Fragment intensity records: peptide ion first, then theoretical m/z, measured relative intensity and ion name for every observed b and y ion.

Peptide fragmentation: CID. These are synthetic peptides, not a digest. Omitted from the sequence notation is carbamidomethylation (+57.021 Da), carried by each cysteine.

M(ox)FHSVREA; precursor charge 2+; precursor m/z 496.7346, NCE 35
219.098,1 y2;
295.111,14 b2;
349.683,100 y6++;
375.199,17 y3;
387.689,3 b6++;
423.217,8 y7++;
432.170,22 b3;
452.211,22 b7++;
474.267,26 y4;
519.202,7 b4;
561.299,51 y5;
618.270,4 b5;
698.358,46 y6;
774.372,1 b6;
845.426,6 y7

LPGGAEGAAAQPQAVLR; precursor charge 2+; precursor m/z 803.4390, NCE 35
288.203,4 y2;
387.271,5 y3;
396.224,5 b5;
458.309,4 y4;
525.267,10 b6;
541.309,2 y11++;
582.288,3 b7;
586.367,2 y5;
653.325,13 b8;
683.420,100 y6;
698.371,3 y15++;
724.362,16 b9;
746.897,62 y16++;
795.400,9 b10;
811.478,29 y7;
882.516,49 y8;
923.458,33 b11;
953.553,46 y9;
1024.590,14 y10;
1081.611,41 y11;
1148.569,2 b13;
1210.654,16 y12;
1219.607,3 b14;
1281.691,3 y13;
1318.675,4 b15;
1338.712,2 y14;
1395.734,7 y15;
1431.759,3 b16

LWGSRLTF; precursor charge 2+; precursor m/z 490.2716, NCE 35
166.086,8 y1;
267.134,3 y2;
300.171,36 b2;
300.666,6 b5++;
357.192,2 b3;
380.218,1 y3;
407.732,20 b7++;
433.730,12 y7++;
444.224,2 b4;
536.319,1 y4;
600.325,2 b5;
623.351,3 y5;
680.373,100 y6;
713.409,5 b6;
814.457,11 b7;
866.452,4 y7

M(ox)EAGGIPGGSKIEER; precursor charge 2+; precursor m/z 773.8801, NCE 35
277.085,3 b2;
304.162,5 y2;
348.122,4 b3;
433.204,2 y3;
462.165,3 b5;
486.759,4 y9++;
543.301,2 y10++;
546.288,3 y4;
557.782,6 b12++;
575.249,12 b6;
600.323,3 y12++;
635.841,15 y13++;
674.383,1 y5;
818.437,2 y7;
875.458,3 y8;
972.511,100 y9;
1085.595,2 y10;
1114.556,2 b12;
1142.616,2 y11;
1199.638,6 y12;
1243.599,4 b13;
1270.675,2 y13;
1372.641,2 b14

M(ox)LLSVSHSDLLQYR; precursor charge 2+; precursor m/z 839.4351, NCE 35
338.182,1 y2;
374.211,4 b3;
461.243,2 b4;
466.241,3 y3;
579.325,3 y4;
652.833,3 y11++;
692.409,9 y5;
709.375,9 y12++;
765.917,1 y13++;
784.402,3 b7;
807.436,100 y6;
871.434,1 b8;
894.468,9 y7;
986.461,5 b9;
1031.527,10 y8;
1099.545,2 b10;
1118.559,20 y9;
1212.629,2 b11;
1217.627,6 y10;
1304.659,8 y11;
1340.688,2 b12;
1417.743,1 y12;
1503.751,2 b13

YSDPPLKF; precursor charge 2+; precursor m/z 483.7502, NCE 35
166.086,28 y1;
251.103,29 b2;
252.663,1 y4++;
294.181,14 y2;
301.189,2 y5++;
358.703,5 y6++;
366.130,49 b3;
401.211,19 b7++;
402.219,10 y7++;
407.265,2 y3;
463.182,7 b4;
504.318,7 y4;
601.371,100 y5;
673.319,23 b6;
716.398,48 y6;
801.414,42 b7;
803.430,16 y7

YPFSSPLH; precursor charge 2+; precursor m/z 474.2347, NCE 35
156.077,11 y1;
261.123,22 b2;
344.177,9 y6++;
366.214,5 y3;
392.703,100 y7++;
408.192,16 b3;
453.246,13 y4;
495.224,3 b4;
540.278,19 y5;
582.256,2 b5;
687.346,49 y6;
784.399,12 y7;
792.393,13 b7

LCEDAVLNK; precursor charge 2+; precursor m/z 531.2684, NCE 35
237.158,1 y4++;
261.156,7 y2;
274.122,22 b2;
374.240,15 y3;
403.165,6 b3;
473.308,12 y4;
474.726,30 y8++;
518.192,6 b4;
544.345,9 y5;
589.229,3 b5;
659.372,21 y6;
688.297,11 b6;
788.415,100 y7;
801.381,7 b7;
915.424,4 b8;
948.445,10 y8

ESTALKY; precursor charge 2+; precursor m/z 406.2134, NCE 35
182.081,14 y1;
217.082,1 b2;
298.176,3 y5++;
310.176,100 y2;
315.676,1 b6++;
389.167,7 b4;
423.260,17 y3;
494.297,6 y4;
502.251,2 b5;
595.345,3 y5;
630.346,6 b6

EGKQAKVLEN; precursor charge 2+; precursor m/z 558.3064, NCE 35
187.071,40 b2;
262.103,9 y2;
315.166,14 b3;
375.187,17 y3;
401.227,6 y7++;
443.225,26 b4;
465.274,60 y8++;
474.256,43 y4;
492.280,69 b9++;
493.785,71 y9++;
514.262,100 b5;
602.351,31 y5;
642.357,20 b6;
673.388,57 y6;
741.425,20 b7;
801.446,37 y7;
854.509,34 b8;
929.541,43 y8;
983.552,9 b9

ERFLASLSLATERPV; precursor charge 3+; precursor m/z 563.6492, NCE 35
215.139,11 y2;
217.113,2 b3++;
301.169,1 y5++;
352.690,2 b6++;
371.240,10 y3;
393.229,2 y7++;
409.232,3 b7++;
433.219,4 b3;
436.745,3 y8++;
452.748,11 b8++;
493.287,5 y9++;
500.283,42 y4;
509.290,9 b9++;
536.803,16 y10++;
544.809,61 b10++;
546.303,31 b4;
595.332,11 b11++;
601.330,32 y5;
617.341,2 b5;
659.854,9 b12++;
672.367,21 y6;
702.398,2 y13++;
704.373,3 b6;
737.904,100 b13++;
780.449,1 y14++;
785.452,5 y7;
786.431,7 b14++;
817.457,6 b7;
872.484,1 y8;
904.489,7 b8;
1017.573,3 b9

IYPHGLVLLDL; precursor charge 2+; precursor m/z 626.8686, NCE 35
247.129,23 y2;
277.155,10 b2;
360.213,8 y3;
447.266,9 b8++;
473.297,11 y4;
488.795,10 y9++;
503.808,16 b9++;
511.266,4 b4;
561.321,100 b10++;
568.288,1 b5;
570.327,7 y10++;
572.365,8 y5;
681.372,13 b6;
742.471,2 y7;
780.440,28 b7;
893.524,33 b8;
976.583,36 y9;
1006.608,44 b9;
1121.635,7 b10

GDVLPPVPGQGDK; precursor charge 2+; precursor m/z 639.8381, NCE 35
272.124,15 b3;
385.208,22 b4;
447.738,64 y9++;
482.261,3 b5;
504.241,7 y5;
601.294,19 y6;
678.382,18 b7;
797.415,5 y8;
894.468,100 y9

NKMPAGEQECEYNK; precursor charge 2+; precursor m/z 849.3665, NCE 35
243.145,4 b2;
261.156,1 y2;
374.186,29 b3;
424.219,5 y3;
542.276,2 b5;
553.262,1 y4;
578.732,3 y9++;
599.297,1 b6;
637.761,18 b11++;
662.777,8 y11++;
713.292,5 y5;
719.292,1 b12++;
728.340,19 b7;
776.314,1 b13++;
792.345,5 y13++;
842.335,4 y6;
970.393,6 y7;
985.441,3 b9;
1099.436,2 y8;
1145.471,1 b10;
1156.458,8 y9;
1227.495,3 y10;
1274.514,15 b11;
1324.547,100 y11;
1437.577,2 b12;
1455.588,18 y12